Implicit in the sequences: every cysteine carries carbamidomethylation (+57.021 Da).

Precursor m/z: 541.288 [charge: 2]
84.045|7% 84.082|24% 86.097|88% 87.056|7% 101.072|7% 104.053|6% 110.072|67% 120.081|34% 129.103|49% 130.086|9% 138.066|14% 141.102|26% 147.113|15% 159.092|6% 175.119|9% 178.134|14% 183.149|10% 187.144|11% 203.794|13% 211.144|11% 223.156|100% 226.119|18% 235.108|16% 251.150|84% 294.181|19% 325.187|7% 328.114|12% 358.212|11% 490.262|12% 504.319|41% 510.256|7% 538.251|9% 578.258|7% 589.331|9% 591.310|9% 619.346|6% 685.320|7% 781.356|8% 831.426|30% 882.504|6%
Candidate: HLPDDPLFK
Match confidence: 99%
Formula: C51H76N12O14 | Stretches of unproven order: H1-L2, P3-D4, P6-L7
Peaks accounted for: imm(K-NH3) at 84.082; imm(L/I) at 86.097; imm(H) at 110.072; imm(F) at 120.081; y1-H2O at 129.103; y1-NH3 at 130.086; y1 at 147.113; int(LP-CO) at 183.149; int(LP) at 211.144; a2 at 223.156; b2 at 251.150; y2 at 294.181; int(PDD) at 328.114; int(PLF) at 358.212; y4 at 504.319; int(PDDPL) at 538.251; b5 at 578.258; y5 at 619.346; int(PDDPLF) at 685.320; y7 at 831.426

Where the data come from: Cleaved with trypsin. Instrument = Q Exactive.